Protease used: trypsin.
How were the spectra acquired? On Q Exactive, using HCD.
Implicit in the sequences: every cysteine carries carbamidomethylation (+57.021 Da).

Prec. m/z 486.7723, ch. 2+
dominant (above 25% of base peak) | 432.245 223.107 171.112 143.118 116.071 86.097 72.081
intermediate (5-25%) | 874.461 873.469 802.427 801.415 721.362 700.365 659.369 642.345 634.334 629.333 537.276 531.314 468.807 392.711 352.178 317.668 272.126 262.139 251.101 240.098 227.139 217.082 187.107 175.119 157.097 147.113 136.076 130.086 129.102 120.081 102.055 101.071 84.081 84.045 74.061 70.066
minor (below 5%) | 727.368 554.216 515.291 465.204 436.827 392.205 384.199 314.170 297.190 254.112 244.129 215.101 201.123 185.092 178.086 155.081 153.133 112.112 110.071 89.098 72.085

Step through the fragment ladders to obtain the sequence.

Charge 2+ and m/z 486.7723 put the neutral mass of the precursor at 971.530 Da.

The y series is read from the C-terminus and starts from water plus a proton (19.018):
y1 147.113: +128.095 = K
y2 262.139: +115.026 = D
y4 432.245: +170.106 = tentatively A + V, or G + L/I, order unknown
y5 531.314: +99.069 = V
y6 659.369: +128.055 = Q
y7 802.427: +143.058 = E(+14.02)
y8 873.469: +71.042 = A
What is left from the last y ion to MH+: 99.07 = V

b fragments, read from the N-terminus, starting with one proton (1.007):
b2 171.112: +170.105 = tentatively A + V, or G + L/I, order unknown
b3 314.170: +143.058 = E(+14.02)

That gives VAE[+14.0157]QV[170.106 Da]DK; these steps do not settle the rest.

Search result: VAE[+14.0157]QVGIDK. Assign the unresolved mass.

The gap of 170.106 is GI, calculated 170.106.
Peptide mass: 971.529 Da (calculated).

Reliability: 0.90
Marked peaks: immonium V at 72.081, immonium Q-NH3 at 84.045, immonium K-NH3 at 84.081, immonium L/I at 86.097, immonium Q at 101.071, y1-H2O at 129.102, y1-NH3 at 130.086, a2 at 143.118, y1 at 147.113, int. VG at 157.097, b2 at 171.112, int. AE[+14.0157]-CO at 187.107, int. AE[+14.0157] at 215.101, y2-H2O at 244.129, int. E[+14.0157]Q-H2O at 254.112, y2 at 262.139, int. E[+14.0157]Q at 272.126, b3 at 314.170, y7-H2O(2+) at 392.711, y4 at 432.245, y5 at 531.314, y6-NH3 at 642.345, y6 at 659.369, y7 at 802.427, y8 at 873.469